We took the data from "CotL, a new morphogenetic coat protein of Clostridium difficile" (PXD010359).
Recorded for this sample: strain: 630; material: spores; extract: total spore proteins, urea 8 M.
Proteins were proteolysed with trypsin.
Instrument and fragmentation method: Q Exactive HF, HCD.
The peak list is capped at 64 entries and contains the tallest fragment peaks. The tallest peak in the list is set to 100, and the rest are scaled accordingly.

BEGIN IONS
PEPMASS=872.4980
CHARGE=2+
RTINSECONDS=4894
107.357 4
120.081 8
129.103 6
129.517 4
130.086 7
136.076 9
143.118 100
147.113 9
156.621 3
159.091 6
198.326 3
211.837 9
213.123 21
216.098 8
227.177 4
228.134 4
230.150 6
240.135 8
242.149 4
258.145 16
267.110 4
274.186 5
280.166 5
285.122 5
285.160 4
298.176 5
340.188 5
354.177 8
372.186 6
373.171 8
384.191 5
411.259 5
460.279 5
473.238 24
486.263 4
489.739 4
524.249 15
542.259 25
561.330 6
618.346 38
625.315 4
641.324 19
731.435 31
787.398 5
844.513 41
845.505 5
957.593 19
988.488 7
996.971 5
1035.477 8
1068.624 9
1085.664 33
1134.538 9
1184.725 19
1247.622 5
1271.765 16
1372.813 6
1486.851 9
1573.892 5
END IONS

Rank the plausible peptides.
[+57.0215]-LSNTSVQIIIGTDVVK
Posterior probability: 85%
Also possible: -

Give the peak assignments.
y1 at 147.113, y4 at 460.279, y5 at 561.330, y6 at 618.346, y7 at 731.435, y8 at 844.513, y9 at 957.593, y10 at 1085.664, y11 at 1184.725, y12 at 1271.765, y13 at 1372.813, y14 at 1486.851, y15 at 1573.892, b2 at 258.145, b3 at 372.186, b4 at 473.238, b7 at 787.398, y1-18 at 129.103, y1-17 at 130.086, y10-17 at 1068.624, b2-18 at 240.135, b3-18 at 354.177, b5-18 at 542.259, b6-18 at 641.324, a1 at 143.118, a2 at 230.150, internal-NT at 216.098, internal-II at 227.177, internal-VQ at 228.134, internal-QI at 242.149, internal-GTDV at 373.171